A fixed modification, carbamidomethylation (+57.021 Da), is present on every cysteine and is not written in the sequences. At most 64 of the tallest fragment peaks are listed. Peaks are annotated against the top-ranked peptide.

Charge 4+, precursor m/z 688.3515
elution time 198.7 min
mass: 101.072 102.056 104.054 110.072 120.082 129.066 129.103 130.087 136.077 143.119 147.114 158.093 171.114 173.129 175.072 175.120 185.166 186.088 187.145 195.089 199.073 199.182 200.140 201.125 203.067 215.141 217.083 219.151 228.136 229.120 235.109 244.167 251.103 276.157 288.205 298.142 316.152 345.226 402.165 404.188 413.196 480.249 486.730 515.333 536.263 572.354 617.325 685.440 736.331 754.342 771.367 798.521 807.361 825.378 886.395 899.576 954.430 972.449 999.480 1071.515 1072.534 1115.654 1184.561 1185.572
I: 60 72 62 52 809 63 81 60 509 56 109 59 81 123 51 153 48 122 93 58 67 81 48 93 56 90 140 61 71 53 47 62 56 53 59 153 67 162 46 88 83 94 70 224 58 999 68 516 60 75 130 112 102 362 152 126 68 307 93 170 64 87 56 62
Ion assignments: 175.120 -> y1 +R; 288.205 -> y2 +L; 345.226 -> y3 +G; 515.333 -> y5 +GL; 572.354 -> y6 +G; 685.440 -> y7 +L; 798.521 -> y8 +I; 899.576 -> y9 +T; 1115.654 -> y11 +SE; 195.089 -> b2 +GH; 754.342 -> b7; 825.378 -> b8 +A; 413.196 -> b8 2+; 972.449 -> b9 +F; 486.730 -> b9 2+; 1071.515 -> b10 +V; 536.263 -> b10 2+; 158.093 -> y1-NH3; 736.331 -> b7-H2O; 807.361 -> b8-H2O; 404.188 -> b8-H2O 2+; 954.430 -> b9-H2O; 143.119 -> internal-LG-CO; 171.114 -> internal-LG; 186.088 -> internal-GQ; 187.145 -> internal-TI-CO; 199.073 -> internal-DT-H2O; 201.125 -> internal-ID-CO; 215.141 -> internal-TI; 217.083 -> internal-DT; 228.136 -> internal-LGG; 229.120 -> internal-ID; 251.103 -> internal-YS; 402.165 -> internal-SEGQ; 101.072 -> Imm-Q; 102.056 -> Imm-E; 110.072 -> Imm-H; 120.082 -> Imm-F; 136.077 -> Imm-Y
Candidate peptides: {"GHTEIDTAFVYSEGQSETILGGLGLR": "99%"}
Modifications: none | Precursor mass error: +7.6 ppm | Intensity explained: 77% | Bond coverage: 14 of 25 | Protein match: Aldo-keto reductase family 7 member A3 (AKR7A3, O95154) | Taxon: Homo sapiens | Residues the ladder does not order: G1-H2, T3-T7, Y11-Q15, S16-E17, G22-L23

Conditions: Species sampled: Homo sapiens. Sample details: method: Q Exactive, LC-MS/MS. Digestion protease: trypsin. The fragmentation method was HCD.